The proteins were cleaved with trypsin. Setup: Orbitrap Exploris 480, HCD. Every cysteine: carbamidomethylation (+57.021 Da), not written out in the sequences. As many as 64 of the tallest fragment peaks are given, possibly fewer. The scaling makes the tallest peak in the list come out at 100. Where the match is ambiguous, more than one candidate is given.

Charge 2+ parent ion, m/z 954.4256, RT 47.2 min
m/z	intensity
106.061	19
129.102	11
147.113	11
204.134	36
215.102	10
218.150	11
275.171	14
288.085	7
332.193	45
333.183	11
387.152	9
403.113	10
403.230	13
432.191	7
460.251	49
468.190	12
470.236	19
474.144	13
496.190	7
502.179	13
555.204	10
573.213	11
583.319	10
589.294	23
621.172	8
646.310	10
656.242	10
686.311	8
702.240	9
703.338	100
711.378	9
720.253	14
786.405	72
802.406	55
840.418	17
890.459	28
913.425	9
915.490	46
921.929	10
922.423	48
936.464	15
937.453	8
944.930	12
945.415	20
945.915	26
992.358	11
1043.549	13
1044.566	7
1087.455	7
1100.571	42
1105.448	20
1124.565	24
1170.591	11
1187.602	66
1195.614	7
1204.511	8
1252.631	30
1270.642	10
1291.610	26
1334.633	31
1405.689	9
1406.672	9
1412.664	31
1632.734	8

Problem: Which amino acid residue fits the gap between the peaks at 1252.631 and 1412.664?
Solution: A residue mass of 160.031, that of cysteine (C) with carbamidomethylation, matches the observed gap of 160.033.

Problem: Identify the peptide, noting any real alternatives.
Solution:
* AGM(ox)GYCGAGNIEQLHDAK | 0.99

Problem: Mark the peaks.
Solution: 129.102 = y1-18, 147.113 = y1, 218.150 = y2, 333.183 = y3, 432.191 = b5-64, 468.190 = a5, 470.236 = y4, 496.190 = b5, 583.319 = y5, 589.294 = y11-18^2+, 711.378 = y6, 840.418 = y7, 922.423 = precursor-64^2+, 936.464 = y8-17, 945.415 = precursor-18^2+, 945.915 = precursor-17^2+, 1124.565 = y10, 1195.614 = y11, 1252.631 = y12, 1412.664 = y13, 1632.734 = y15
Probably mixed in: VDGDDAM(ox)SGQLVNEGAGAGK, 2+, precursor 953.93. Ions: 204.134 = y2, 215.102 = b2, 275.171 = y3, 332.193 = y4, 387.152 = b4, 403.230 = y5, 460.251 = y6, 502.179 = b5, 573.213 = b6, 703.338 = y8, 720.253 = b7, 802.406 = y9, 915.490 = y10, 992.358 = b10, 1043.549 = y11, 1100.571 = y12, 1105.448 = b11, 1187.602 = y13, 1204.511 = b12, 1334.633 = y14